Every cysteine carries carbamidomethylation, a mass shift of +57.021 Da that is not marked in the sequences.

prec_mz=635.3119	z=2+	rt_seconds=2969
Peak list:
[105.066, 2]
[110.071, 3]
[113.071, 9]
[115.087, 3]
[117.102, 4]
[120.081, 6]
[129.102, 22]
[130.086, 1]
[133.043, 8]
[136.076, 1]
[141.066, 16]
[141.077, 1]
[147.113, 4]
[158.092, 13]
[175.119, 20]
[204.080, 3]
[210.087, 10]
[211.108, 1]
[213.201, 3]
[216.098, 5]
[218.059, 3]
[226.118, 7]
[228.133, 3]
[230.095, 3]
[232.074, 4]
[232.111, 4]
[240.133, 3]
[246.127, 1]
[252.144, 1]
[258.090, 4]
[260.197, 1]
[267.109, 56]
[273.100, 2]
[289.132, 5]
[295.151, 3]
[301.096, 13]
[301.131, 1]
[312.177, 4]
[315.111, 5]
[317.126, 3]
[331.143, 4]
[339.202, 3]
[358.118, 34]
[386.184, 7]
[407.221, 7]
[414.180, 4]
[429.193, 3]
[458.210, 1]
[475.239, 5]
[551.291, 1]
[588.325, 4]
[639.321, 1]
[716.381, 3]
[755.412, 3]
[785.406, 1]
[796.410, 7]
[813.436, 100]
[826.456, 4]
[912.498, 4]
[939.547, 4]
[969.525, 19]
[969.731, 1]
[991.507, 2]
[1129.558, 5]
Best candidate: (carb)-PCGVPQIYHR
Estimated probability: 90%
PTMs: carbamylation on the N-terminus | Monoisotopic mass: 1268.6084 Da | Error: +0.6 ppm | Explained intensity: 62% | Backbone bonds with an ion: 9 of 9 | From protein: Small ribosomal subunit protein uS4 (DPMN_034282, A0A9D4M6J5) | Residues: 2-11 | Protein's organism: Dreissena polymorpha | Residues whose order the peaks leave open: none
Labelled peaks: y6+ 813.436, b3+ 358.118, y1+ 175.119, y8+ 969.525, b1+ 141.066, y1-NH3+ 158.092, b2+ 301.096, a1+ 113.071, imm(C(cam)) 133.043, y6++ 407.221, internal PQ 226.118, y6-NH3+ 796.410, y3+ 475.239, y9+ 1129.558, y4+ 588.325, y7+ 912.498, y2+ 312.177, internal CGVP 414.180, y5+ 716.381, imm(H) 110.071, internal CGV 317.126, internal PQI 339.202, internal CG 218.059, y2-NH3+ 295.151, a2+ 273.100, internal PQIYH 639.321, imm(Y) 136.076, internal YH 301.131, y3-NH3+ 458.210

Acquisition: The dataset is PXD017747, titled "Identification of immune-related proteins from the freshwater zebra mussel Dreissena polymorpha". Species of origin: Dreissena polymorpha. Protease: trypsin. The mass spectrometer used for acquisition was Q Exactive HF.